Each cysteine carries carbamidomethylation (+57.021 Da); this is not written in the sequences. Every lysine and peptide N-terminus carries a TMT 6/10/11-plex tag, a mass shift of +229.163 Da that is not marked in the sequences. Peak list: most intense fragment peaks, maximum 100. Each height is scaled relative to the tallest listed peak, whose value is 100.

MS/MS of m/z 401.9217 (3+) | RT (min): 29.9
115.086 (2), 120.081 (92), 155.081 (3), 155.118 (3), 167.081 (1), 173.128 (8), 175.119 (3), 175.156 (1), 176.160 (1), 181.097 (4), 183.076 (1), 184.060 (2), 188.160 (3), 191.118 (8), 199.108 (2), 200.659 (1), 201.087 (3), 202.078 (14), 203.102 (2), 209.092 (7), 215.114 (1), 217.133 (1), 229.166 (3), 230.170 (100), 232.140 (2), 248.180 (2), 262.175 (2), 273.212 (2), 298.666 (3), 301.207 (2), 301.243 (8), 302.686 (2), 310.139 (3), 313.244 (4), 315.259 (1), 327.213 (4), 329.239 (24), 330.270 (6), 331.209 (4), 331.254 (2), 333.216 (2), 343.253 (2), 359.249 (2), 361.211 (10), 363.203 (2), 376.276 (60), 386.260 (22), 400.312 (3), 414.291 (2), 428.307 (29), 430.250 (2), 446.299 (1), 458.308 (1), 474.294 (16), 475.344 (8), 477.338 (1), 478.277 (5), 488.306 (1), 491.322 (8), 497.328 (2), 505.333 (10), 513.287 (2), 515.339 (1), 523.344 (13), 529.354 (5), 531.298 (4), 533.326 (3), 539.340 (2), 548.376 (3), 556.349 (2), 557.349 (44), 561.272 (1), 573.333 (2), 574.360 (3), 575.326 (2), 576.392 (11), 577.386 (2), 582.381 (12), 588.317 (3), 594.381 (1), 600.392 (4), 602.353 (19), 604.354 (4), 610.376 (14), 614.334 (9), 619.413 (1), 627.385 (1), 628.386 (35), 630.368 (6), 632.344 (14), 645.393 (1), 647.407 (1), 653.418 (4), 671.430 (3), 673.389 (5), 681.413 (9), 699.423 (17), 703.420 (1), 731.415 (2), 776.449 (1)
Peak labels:
376.276  y1
523.344  y2
262.175  y2++
594.381  y3
333.216  y4++
776.449  y5
329.239  b1
428.307  b2
539.340  b3
610.376  b4
681.413  b5
359.249  y1-NH3
505.333  y2-H2O
647.407  y4-H2O
301.243  a1
400.312  a2
582.381  a4
653.418  a5
120.081  F immonium
230.170  cleaved tag
Likeliest peptide: VVE(-h2o)AAFK
Est. probability: 0.25
Observed mass: 1202.743 Da

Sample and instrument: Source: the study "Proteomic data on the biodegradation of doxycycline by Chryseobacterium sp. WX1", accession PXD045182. Sample: Chryseobacterium sp. P567. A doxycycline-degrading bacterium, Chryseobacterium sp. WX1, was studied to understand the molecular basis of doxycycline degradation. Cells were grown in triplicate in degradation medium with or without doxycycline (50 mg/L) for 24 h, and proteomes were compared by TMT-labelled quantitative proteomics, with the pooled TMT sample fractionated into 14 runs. Sample conditions: strain: WX1; material: cells; time: 24 h; medium: doxycycline degradation medium. Proteins were proteolysed with trypsin. Precursors were fragmented using HCD; instrument: Orbitrap Exploris 480.